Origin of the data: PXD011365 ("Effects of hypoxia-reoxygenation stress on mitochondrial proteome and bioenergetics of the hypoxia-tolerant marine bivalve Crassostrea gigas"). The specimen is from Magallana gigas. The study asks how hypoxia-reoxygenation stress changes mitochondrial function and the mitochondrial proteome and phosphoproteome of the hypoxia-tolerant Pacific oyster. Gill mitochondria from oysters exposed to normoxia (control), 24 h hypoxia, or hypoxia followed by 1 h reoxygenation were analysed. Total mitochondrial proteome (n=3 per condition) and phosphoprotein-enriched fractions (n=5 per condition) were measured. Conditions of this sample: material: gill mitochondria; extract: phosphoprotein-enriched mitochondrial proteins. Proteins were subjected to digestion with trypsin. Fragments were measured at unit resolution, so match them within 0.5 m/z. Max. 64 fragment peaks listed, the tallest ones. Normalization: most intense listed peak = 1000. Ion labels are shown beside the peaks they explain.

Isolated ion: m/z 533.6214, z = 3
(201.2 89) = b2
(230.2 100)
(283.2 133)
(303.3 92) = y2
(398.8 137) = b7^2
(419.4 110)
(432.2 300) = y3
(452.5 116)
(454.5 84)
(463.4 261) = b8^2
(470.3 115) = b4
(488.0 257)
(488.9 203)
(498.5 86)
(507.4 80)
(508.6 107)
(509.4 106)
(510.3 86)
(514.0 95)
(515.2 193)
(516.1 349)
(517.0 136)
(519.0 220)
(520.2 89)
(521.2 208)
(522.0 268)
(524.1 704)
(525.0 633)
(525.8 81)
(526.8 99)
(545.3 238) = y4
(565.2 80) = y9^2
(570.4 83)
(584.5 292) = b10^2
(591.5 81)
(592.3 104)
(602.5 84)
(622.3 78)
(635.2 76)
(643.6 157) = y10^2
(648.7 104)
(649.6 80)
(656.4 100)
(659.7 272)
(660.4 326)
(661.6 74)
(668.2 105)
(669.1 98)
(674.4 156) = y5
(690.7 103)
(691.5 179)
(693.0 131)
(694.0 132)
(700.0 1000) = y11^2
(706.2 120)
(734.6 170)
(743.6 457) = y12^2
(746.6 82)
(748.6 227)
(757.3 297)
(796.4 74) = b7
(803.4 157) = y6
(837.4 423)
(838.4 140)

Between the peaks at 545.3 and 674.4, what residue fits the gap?
Gap: 129.1 | Match: glutamate (E) | Residue mass: 129.0

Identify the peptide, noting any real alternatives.
LSLRPTQEELEQR, probability 99%

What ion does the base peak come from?
The peak at m/z 700.0 comes from y11^2, that is, the last 11 residues (LRPTQEELEQR), charge 2+.

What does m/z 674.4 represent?
m/z 674.4, ion y5, the last 5 residues (ELEQR), charge 1+.

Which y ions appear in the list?
y2, y3, y4, y5, y6, y9, y10, y11 and y12.